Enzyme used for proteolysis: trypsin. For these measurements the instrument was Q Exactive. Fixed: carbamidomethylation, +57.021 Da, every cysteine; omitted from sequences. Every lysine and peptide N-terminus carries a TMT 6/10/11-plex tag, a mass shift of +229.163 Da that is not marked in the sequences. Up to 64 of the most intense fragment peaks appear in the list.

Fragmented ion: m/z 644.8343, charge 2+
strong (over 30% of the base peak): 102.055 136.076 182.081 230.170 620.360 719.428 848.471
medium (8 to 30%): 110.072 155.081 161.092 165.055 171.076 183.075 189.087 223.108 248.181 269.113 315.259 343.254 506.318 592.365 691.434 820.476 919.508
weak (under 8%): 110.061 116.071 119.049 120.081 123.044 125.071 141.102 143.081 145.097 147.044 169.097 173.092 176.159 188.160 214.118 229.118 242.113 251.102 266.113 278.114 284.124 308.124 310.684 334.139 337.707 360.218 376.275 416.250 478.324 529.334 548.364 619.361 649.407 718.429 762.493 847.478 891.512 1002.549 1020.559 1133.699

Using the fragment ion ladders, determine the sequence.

Converting the precursor at m/z 644.8343 (2+) to neutral mass gives 1287.654 Da.

b fragments, read from the N-terminus, starting with one proton (1.007):
b1 343.254: +342.247 = L/I with the terminal +229.16
b2 506.318: +163.064 = Y
b3 620.360: +114.042 = N
b4 719.428: +99.068 = V
b5 848.471: +129.043 = E
b6 919.508: +71.037 = A
b7 1020.559: +101.051 = T
Subtracting water and the last b ion from MH+: 250.09 = maybe S + Y; order not shown

That gives LYNVEAT(250.09 Da); these steps do not settle the rest. Any L could be I.

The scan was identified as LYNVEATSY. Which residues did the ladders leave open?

Gap 250.09 -> SY (250.095)
The peptide's calculated mass is 1287.655 Da.

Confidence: confident
Labelled peaks: E immonium (102.06) | Y immonium (136.08) | internal AT-CO (145.10) | internal AT-H2O (155.08) | internal TS-CO (161.09) | internal TS-H2O (171.08) | internal AT (173.09) | y1+ (182.08) | internal TS (189.09) | internal NV (214.12) | internal VE (229.12) | intact tag (230.17) | y2-H2O+ (251.10) | y2+ (269.11) | internal YN (278.11) | a1+ (315.26) | b1+ (343.25) | a2+ (478.32) | b2+ (506.32) | a3+ (592.37) | b3+ (620.36) | a4+ (691.43) | b4+ (719.43) | a5+ (820.48) | b5+ (848.47) | a6+ (891.51) | b6+ (919.51) | b7-H2O+ (1002.55) | b7+ (1020.56)